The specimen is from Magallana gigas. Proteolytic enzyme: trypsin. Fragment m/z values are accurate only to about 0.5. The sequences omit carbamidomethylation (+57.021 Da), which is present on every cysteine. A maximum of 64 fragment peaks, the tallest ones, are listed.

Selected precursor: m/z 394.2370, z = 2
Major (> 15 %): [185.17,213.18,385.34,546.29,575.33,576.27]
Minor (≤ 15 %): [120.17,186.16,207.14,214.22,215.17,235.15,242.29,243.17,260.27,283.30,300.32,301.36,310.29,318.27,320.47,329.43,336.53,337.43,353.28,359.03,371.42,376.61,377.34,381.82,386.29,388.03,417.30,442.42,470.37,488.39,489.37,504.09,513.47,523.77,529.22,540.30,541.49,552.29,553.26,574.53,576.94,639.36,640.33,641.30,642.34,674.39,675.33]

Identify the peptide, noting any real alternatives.
LVSAVGNK - 99%

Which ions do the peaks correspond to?
y6 (575.33), precursor-H2O²⁺ (385.34), b2 (213.18), a2 (185.17), y6 13C (576.27), y2-H2O (243.17), y3 (318.27), y4 (417.30), y5 (488.39), b5 (470.37), b4 (371.42), y5 13C (489.37)